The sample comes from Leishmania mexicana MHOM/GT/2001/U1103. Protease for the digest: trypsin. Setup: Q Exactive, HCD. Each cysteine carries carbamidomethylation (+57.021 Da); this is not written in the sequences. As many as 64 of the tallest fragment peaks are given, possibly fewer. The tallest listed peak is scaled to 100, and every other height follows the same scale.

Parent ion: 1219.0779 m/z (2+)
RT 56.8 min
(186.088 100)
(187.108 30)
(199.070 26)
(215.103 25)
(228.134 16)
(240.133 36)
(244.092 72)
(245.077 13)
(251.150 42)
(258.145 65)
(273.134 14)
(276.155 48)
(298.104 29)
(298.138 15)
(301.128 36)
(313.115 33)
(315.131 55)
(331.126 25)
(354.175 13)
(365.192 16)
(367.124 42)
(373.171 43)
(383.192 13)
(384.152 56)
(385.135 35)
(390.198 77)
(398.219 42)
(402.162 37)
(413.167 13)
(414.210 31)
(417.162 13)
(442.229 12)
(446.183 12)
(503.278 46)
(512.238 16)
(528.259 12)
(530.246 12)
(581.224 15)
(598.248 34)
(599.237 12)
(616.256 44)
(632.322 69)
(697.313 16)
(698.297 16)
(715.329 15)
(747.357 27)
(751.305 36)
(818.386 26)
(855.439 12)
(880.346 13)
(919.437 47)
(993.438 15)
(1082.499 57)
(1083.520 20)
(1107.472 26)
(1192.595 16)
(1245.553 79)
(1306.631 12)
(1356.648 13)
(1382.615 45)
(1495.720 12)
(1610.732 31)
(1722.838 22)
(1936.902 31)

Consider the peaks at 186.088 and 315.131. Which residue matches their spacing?
The gap amounts to 129.043; the matching residue is glutamate (E) at residue mass 129.043.

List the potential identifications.
ANESVDVLNLHYYTADELNEK
Posterior probability: 99%
Alternative assignments: none

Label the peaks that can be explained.
* 276.155 = y2
* 390.198 = y3
* 503.278 = y4
* 632.322 = y5
* 747.357 = y6
* 818.386 = y7
* 919.437 = y8
* 1082.499 = y9
* 1245.553 = y10
* 1382.615 = y11
* 1495.720 = y12
* 1722.838 = y14
* 1936.902 = y16
* 186.088 = b2
* 315.131 = b3
* 402.162 = b4
* 616.256 = b6
* 715.329 = b7
* 1192.595 = b11
* 258.145 = y2-18
* 373.171 = y3-17
* 298.104 = b3-17
* 384.152 = b4-18
* 385.135 = b4-17
* 598.248 = b6-18
* 599.237 = b6-17
* 697.313 = b7-18
* 698.297 = b7-17
* 187.108 = internal-SV
* 215.103 = internal-VD
* 228.134 = internal-LN
* 244.092 = internal-NE
* 245.077 = internal-DE
* 251.150 = internal-LH
* 273.134 = internal-HY-28
* 301.128 = internal-HY
* 313.115 = internal-NES-18
* 331.126 = internal-NES
* 365.192 = internal-NLH
* 414.210 = internal-LHY
* 417.162 = internal-TADE
* 442.229 = internal-DVLN
* 528.259 = internal-NLHY

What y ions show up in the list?
y2, y3, y4, y5, y6, y7, y8, y9, y10, y11, y12, y14 and y16.

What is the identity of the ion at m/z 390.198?
The ion at m/z 390.198 is y3, corresponding to the last 3 residues (NEK), charge 1+.

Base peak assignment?
Ion b2 is the peak at m/z 186.088: the first 2 residues (AN), charge 1+.

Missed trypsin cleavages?
The peptide contains none.